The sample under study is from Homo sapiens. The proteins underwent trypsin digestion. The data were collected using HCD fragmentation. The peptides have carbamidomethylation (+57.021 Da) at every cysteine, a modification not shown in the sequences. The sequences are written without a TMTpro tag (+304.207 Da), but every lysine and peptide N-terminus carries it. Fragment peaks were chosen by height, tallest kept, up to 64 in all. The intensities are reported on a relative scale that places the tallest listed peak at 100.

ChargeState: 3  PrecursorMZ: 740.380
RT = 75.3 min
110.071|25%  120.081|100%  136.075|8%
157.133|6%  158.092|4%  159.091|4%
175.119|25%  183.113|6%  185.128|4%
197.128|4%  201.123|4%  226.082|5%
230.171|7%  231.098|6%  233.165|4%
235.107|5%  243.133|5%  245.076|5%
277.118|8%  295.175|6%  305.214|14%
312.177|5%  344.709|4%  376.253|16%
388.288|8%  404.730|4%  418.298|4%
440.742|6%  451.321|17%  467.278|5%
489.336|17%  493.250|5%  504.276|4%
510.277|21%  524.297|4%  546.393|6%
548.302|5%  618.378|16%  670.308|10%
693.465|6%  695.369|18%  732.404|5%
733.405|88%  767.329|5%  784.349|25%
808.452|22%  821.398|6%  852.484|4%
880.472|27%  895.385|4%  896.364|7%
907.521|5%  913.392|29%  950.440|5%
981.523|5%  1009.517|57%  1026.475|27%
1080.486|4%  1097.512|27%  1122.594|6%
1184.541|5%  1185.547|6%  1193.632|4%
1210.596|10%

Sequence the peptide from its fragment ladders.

The neutral mass calculated from the precursor m/z 740.380 and charge 3+ is 2218.118 Da.

From a start of water plus a proton (19.018), the y ions read from the C-terminal end:
y1 175.119: +156.101 = R
y2 312.177: +137.058 = H
y4 510.277: +198.100 = a gap that fits P + T (order open)
y5 670.308: +160.031 = C(+57.02)
y6 784.349: +114.041 = N
y7 913.392: +129.043 = E
y8 1026.475: +113.083 = L/I
y9 1097.512: +71.037 = A
y10 1210.596: +113.084 = L/I
Between the last y ion and the whole peptide (MH+): 1008.53 = a stretch that the mass alone does not identify

For the b series, read from the N-terminus and start from a proton (1.007):
b1 376.253: +375.246 = A with the terminal +304.21
b2 489.336: +113.083 = L/I
b3 618.378: +129.042 = E
b4 733.405: +115.027 = D
b5 880.472: +147.067 = F
b6 1009.517: +129.045 = E
b7 1122.594: +113.077 = L/I
b8 1193.632: +71.038 = A

These singly charged ions give only part of the sequence: ALEDFELALENC[gap 198.100]HR. Mass does not tell L from I, so L stands for either.

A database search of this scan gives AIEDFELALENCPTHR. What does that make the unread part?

The gap of 198.100 is PT, calculated 198.100.
The peptide's calculated mass is 2218.101 Da.

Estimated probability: 0.90
Peak annotations:
immonium H 110.071
immonium F 120.081
int. LA-CO 157.133
y1-NH3 158.092
y1 175.119
int. LA 185.128
int. IE 243.133
int. ED 245.076
int. FE 277.118
whole tag 305.214
y2 312.177
b1 376.253
b2 489.336
y4-NH3 493.250
y4 510.277
b3 618.378
y5 670.308
b4 733.405
y6-NH3 767.329
y6 784.349
b5 880.472
y7-H2O 895.385
y7-NH3 896.364
y7 913.392
a6 981.523
b6 1009.517
y8 1026.475
y9-NH3 1080.486
y9 1097.512
b7 1122.594
b8 1193.632
y10 1210.596